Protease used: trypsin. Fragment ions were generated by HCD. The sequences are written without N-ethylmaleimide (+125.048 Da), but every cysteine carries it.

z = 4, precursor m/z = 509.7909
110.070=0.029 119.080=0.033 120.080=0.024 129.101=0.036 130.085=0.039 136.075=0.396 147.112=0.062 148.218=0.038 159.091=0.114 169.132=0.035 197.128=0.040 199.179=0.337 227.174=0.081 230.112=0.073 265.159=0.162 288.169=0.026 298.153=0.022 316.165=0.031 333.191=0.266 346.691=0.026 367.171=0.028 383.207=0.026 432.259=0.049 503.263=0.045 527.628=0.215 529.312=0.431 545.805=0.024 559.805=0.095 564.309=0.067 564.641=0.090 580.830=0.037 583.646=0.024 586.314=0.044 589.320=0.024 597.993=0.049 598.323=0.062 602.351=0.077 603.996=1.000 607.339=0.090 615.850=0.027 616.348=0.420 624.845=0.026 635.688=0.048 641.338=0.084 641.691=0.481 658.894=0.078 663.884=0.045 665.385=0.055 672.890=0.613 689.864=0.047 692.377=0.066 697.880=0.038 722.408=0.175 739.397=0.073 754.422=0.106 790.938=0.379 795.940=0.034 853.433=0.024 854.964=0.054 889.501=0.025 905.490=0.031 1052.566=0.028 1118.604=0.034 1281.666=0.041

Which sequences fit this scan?
LITQHNVRPTALYPVWK 99%

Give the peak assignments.
147.11,y1
333.19,y2
432.26,y3
529.31,y4
265.16,y4++
692.38,y5
346.69,y5++
615.85,y10++
665.39,y11++
722.41,y12++
790.94,y13++
527.63,y13+++
854.96,y14++
905.49,y15++
604.00,y15+++
641.69,y16+++
227.17,b2
580.83,b10++
616.35,b11++
672.89,b12++
754.42,b13++
129.10,y1-H2O
130.09,y1-NH3
316.17,y2-NH3
288.17,b5-H2O++
607.34,b11-H2O++
663.88,b12-H2O++
199.18,a2
169.13,int(PV-CO)
197.13,int(PV)
230.11,int(TQ)
367.17,int(TQH)
383.21,int(PVW)
110.07,immonium H
136.08,immonium Y
159.09,immonium W

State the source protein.
5-demethoxyubiquinone hydroxylase, mitochondrial (COQ7, A0A511KAX2, Rhodotorula toruloides), residues 141 to 157 (shared; other genes: 1).

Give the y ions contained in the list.
y1, y2, y3, y4, y5, y10, y11, y12, y13, y14, y15 and y16.

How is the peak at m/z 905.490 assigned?
The peak at m/z 905.490 is assigned to y15++, which represents the last 15 residues (TQHNVRPTALYPVWK), charge 2+.